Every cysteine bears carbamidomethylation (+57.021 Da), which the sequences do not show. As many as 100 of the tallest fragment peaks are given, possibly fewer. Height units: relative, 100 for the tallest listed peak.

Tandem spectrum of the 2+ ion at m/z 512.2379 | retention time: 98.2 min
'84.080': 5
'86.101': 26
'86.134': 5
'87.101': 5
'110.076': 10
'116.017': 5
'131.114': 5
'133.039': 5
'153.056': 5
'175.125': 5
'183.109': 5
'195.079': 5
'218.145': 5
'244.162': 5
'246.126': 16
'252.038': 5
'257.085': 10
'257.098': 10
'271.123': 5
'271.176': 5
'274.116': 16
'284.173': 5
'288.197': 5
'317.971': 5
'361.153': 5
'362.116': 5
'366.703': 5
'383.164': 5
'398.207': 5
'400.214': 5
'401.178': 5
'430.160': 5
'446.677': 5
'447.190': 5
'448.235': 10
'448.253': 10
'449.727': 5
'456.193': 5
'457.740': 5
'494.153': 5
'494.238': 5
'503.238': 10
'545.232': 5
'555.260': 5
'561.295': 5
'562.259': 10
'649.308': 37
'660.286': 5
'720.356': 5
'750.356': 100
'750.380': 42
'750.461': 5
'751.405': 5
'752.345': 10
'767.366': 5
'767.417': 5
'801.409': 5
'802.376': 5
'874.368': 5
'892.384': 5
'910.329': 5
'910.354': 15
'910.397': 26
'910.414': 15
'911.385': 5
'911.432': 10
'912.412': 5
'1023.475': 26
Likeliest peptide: ICTSNCIR
Conf.: 99%
Modifications: only the fixed ones
Monoisotopic mass: 1022.4637 Da
Backbone bonds with an ion: 7 of 7
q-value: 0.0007
Protein match: NADH-quinone oxidoreductase subunit I (nuoI, O25858)
Organism: Helicobacter pylori
Precursor neutral mass: 1022.461 Da
Peak assignments: y1 175.125 | a2 246.126 | y2-NH3 271.176 | b2 274.116 | y2 288.197 | SNC internal 362.116 | y7-H2O 2+ 446.677 | y7-NH3 2+ 447.190 | y3 448.235 | precursor-H2O 2+ 503.238 | y4-NH3 545.232 | y4 562.259 | y5 649.308 | y6 750.356 | y7-H2O 892.384 | y7 910.397 | y7 isotope 911.385 | precursor 1023.475

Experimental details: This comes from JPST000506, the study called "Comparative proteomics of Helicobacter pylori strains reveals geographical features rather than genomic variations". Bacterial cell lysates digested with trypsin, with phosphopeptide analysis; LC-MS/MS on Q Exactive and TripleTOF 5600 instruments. Experimental condition: organism: Helicobacter pylori. Proteins were cut into peptides with trypsin.